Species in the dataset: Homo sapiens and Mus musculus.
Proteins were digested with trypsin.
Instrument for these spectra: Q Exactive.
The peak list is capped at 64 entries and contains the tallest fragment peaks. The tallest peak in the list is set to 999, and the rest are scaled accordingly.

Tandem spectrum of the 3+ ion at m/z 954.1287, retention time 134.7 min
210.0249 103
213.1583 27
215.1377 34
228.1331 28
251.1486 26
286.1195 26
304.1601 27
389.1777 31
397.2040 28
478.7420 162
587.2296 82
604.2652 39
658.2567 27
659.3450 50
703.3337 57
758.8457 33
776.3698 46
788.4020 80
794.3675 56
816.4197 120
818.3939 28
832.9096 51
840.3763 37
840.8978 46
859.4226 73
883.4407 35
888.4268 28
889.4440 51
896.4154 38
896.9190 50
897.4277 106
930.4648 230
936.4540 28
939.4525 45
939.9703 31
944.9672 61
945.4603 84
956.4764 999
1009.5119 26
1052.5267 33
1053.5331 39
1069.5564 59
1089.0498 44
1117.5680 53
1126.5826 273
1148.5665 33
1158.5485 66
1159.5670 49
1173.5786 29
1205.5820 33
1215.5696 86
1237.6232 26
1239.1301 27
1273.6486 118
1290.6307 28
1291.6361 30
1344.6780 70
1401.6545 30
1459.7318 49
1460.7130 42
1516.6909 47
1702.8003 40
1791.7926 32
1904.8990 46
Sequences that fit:
- MRGMQVINPMGWDAFGLPAENAAVER (prob. 0.99)
Modifications: none
Theoretical neutral mass: 2859.3619 Da
Precursor mass error: +0.8 ppm
Share of listed intensity explained: 74%
Protein match: Leucine--tRNA ligase, mitochondrial (LARS2, Q15031)
Protein positions: 117-142
Precursor neutral mass: 2859.364 Da
Matched peaks: 213.1583 int(VI), 228.1331 int(QV), 286.1195 int(PMG), 304.1601 y(2), 478.7420 y(9)^2, 587.2296 int(PMGWD), 604.2652 b(5), 659.3450 y(6), 703.3337 b(6), 758.8457 b(13)^2, 788.4020 y(7), 794.3675 b(14)^2, 816.4197 b(7), 859.4226 y(8), 896.4154 b(16)^2, 896.9190 b(16)^2 isotope, 897.4277 b(16)^2 2nd isotope, 930.4648 b(8), 939.4525 y(9)-NH3, 956.4764 y(9), 1009.5119 b(9)-H2O, 1052.5267 y(10)-NH3, 1053.5331 y(10)-NH3 isotope, 1069.5564 y(10), 1126.5826 y(11), 1158.5485 b(10), 1215.5696 b(11), 1273.6486 y(12), 1344.6780 y(13), 1401.6545 b(12), 1459.7318 y(14), 1516.6909 b(13), 1702.8003 y(16), 1791.7926 b(16), 1904.8990 b(17)